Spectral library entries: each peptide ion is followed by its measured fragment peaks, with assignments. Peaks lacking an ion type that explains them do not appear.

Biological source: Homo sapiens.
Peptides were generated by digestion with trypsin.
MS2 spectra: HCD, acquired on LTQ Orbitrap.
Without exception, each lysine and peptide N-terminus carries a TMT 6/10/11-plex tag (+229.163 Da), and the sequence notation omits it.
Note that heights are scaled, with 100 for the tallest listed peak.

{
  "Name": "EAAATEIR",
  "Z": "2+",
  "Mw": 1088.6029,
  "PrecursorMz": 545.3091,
  "mz": [112.087, 158.092, 175.119, 230.170, 271.177, 288.203, 331.217, 359.213, 430.250, 501.288, 572.325, 655.368, 731.405, 774.424, 784.404, 802.414],
  "i": [8, 19, 63, 100, 14, 52, 8, 12, 14, 20, 25, 9, 14, 5, 6, 25],
  "ion": ["imm. R-NH3", "y1-NH3", "y1", "intact tag", "y2-NH3", "y2", "a1", "b1", "b2", "b3", "b4", "b5-H2O", "y7", "a6", "b6-H2O", "b6"]
}
Estimated confidence: 0.99

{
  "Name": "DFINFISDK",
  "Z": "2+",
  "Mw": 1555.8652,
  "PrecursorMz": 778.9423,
  "mz": [120.081, 228.134, 230.170, 233.165, 234.124, 261.160, 262.119, 345.198, 375.203, 376.276, 464.271, 491.305, 492.266, 560.329, 577.356, 578.335, 605.350, 691.415, 719.393, 770.434, 866.461, 934.524, 935.509, 951.553, 952.532, 979.547, 1065.617, 1181.604, 1212.684],
  "i": [18, 4, 100, 3, 3, 2, 4, 62, 7, 62, 30, 10, 48, 2, 12, 34, 24, 17, 45, 4, 29, 3, 3, 4, 15, 11, 5, 7, 3],
  "ion": ["imm. F", "internal IN", "intact tag", "internal FI-CO", "internal NF-CO", "internal FI", "internal NF", "b1", "internal FIN", "y1", "a2", "y2", "b2", "y3-H2O", "a3", "y3", "b3", "y4", "b4", "p-NH3²⁺", "b5", "y6-H2O", "y6-NH3", "a6", "y6", "b6", "y7", "b8", "y8"]
}
Estimated confidence: 0.99